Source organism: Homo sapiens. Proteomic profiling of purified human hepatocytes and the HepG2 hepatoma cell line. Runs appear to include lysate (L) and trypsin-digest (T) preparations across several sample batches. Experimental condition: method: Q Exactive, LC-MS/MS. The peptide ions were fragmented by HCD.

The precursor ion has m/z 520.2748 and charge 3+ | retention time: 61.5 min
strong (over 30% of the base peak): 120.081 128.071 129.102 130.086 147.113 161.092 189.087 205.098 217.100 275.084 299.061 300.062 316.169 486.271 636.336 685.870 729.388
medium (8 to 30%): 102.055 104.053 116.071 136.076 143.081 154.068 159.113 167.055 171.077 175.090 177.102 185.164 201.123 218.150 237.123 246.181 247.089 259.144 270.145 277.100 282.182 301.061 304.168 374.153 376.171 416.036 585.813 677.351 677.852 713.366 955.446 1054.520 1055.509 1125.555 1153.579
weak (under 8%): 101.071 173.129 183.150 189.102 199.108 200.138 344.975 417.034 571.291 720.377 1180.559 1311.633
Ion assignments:
* 147.113 = y1 +K
* 218.150 = y2 +A
* 159.113 = y3++ +V
* 585.813 = y9++
* 636.336 = y10++ +T
* 685.870 = y11++ +V
* 729.388 = y12++ +S
* 189.087 = b2 +TS
* 129.102 = y1-H2O
* 130.086 = y1-NH3
* 200.138 = y2-H2O
* 201.123 = y2-NH3
* 1153.579 = y9-NH3
* 677.351 = y11-NH3++
* 720.377 = y12-H2O++
* 171.077 = b2-H2O
* 270.145 = b3-H2O
* 161.092 = a2
* 102.055 = immonium E
* 136.076 = immonium Y
Sequences that fit:
  TSVTYYRLEEVAK [high]
Mods: none; Monoisotopic mass: 1557.8039 Da; Error: -0.8 ppm; Intensity explained: 42%; Bonds covered: 7 of 12; Organism: Homo sapiens; Order not shown by the fragments: Y5-E10